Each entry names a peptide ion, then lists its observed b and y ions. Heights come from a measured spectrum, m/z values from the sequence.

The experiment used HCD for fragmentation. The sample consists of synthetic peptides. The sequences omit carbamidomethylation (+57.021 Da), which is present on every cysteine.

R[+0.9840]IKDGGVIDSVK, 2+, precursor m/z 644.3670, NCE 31
147.113 370 <y1>; 246.181 100 <y2>
271.176 120 <b2>; 333.213 300 <y3>
448.240 150 <y4>; 478.264 60 <b9²⁺>
509.282 819 <y10²⁺>; 514.298 30 <b4>
521.780 40 <b10²⁺>; 561.324 120 <y5>
565.824 999 <y11²⁺>; 571.320 50 <b5>
628.341 10 <b6>; 660.393 10 <y6>
717.414 70 <y7>; 727.410 30 <b7>
774.436 390 <y8>; 840.494 10 <b8>
889.463 819 <y9>; 955.521 40 <b9>
1017.557 629 <y10>; 1042.553 30 <b10>
1130.642 160 <y11>; 1141.621 30 <b11>

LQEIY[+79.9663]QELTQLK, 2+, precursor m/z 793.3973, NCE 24
147.113 130 <y1>; 242.150 999 <b2>
260.197 170 <y2>; 371.193 649 <b3>
388.255 170 <y3>; 484.277 240 <b4>
489.303 370 <y4>; 551.763 10 <y8²⁺>
602.387 150 <y5>; 608.305 60 <y9²⁺>
672.826 280 <y10²⁺>; 727.306 140 <b5>
731.430 180 <y6>; 736.855 280 <y11²⁺>
855.365 70 <b6>; 859.488 220 <y7>
984.407 100 <b7>; 1097.491 120 <b8>
1102.518 899 <y8>; 1198.539 70 <b9>
1215.602 549 <y9>; 1344.645 599 <y10>
1439.682 60 <b11>

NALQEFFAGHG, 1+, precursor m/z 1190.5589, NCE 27
186.087 230 <b2>; 213.098 420 <y2>
270.120 280 <y3>; 341.157 819 <y4>
488.225 999 <y5>; 556.273 280 <b5>
635.294 869 <y6>; 703.341 340 <b6>
764.336 350 <y7>; 892.395 340 <y8>
1115.527 929 <b10>

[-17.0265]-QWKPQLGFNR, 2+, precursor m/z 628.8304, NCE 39
175.119 110 <y1>; 289.162 30 <y2>
298.119 20 <b2>; 416.227 60 <y7²⁺>
436.230 30 <y3>; 480.275 30 <y8²⁺>
493.252 200 <y4>; 523.266 30 <b4>
606.336 200 <y5>; 734.394 120 <y6>
831.447 999 <y7>; 959.542 20 <y8>

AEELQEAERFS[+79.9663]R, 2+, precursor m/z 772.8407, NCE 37
175.119 160 <y1>; 201.087 999 <b2>
330.130 839 <b3>; 443.214 150 <b4>
571.272 50 <b5>; 700.315 60 <b6>
771.352 40 <b7>; 1056.496 90 <b9>

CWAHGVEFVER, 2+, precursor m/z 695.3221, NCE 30
175.119 210 <y1>; 304.162 20 <y2>
347.117 320 <b2>; 403.230 20 <y3>
418.154 250 <b3>; 486.749 500 <y8²⁺>
522.267 230 <y9²⁺>; 550.298 120 <y4>
555.213 140 <b4>; 612.235 30 <b5>
615.307 120 <y10²⁺>; 679.341 180 <y5>
711.303 40 <b6>; 778.409 130 <y6>
835.431 999 <y7>; 840.346 30 <b7>
972.490 599 <y8>; 1043.527 480 <y9>

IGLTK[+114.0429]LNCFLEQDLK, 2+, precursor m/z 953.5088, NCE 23
147.113 110 <y1>; 260.197 370 <y2>
375.224 270 <y3>; 503.282 280 <y4>
627.382 559 <b5>; 632.325 350 <y5>
740.466 719 <b6>; 745.409 170 <y6>
761.390 220 <y11²⁺>; 811.914 609 <y12²⁺>
823.914 170 <b13²⁺>; 854.509 240 <b7>
868.456 549 <y13²⁺>; 880.456 150 <b14²⁺>
892.477 160 <y7>; 896.967 619 <y14²⁺>
1014.540 160 <b8>; 1052.508 330 <y8>
1161.609 100 <b9>; 1166.551 999 <y9>
1274.693 300 <b10>; 1279.635 509 <y10>
1403.735 210 <b11>; 1521.773 170 <y11>
1531.794 150 <b12>; 1646.821 140 <b13>

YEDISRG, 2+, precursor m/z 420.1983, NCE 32
232.140 30 <y2>; 293.113 80 <b2>
319.172 150 <y3>; 408.140 30 <b3>
432.257 390 <y4>; 547.283 999 <y5>
676.326 589 <y6>

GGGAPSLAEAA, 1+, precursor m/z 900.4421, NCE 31
161.092 40 <y2>; 172.072 100 <b3>
243.109 260 <b4>; 290.135 50 <y3>
340.162 160 <b5>; 361.172 50 <y4>
427.194 180 <b6>; 474.256 80 <y5>
540.278 519 <b7>; 611.315 410 <b8>
658.341 999 <y7>; 740.357 380 <b9>
811.394 230 <b10>

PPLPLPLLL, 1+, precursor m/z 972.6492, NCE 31
195.113 60 <b2>; 245.186 80 <y2>
308.197 569 <b3>; 405.250 390 <b4>
455.323 769 <y4>; 518.334 999 <b5>
568.407 50 <y5>; 615.386 40 <b6>
665.460 509 <y6>; 728.471 240 <b7>
778.544 90 <y7>; 841.555 260 <b8>
875.596 130 <y8>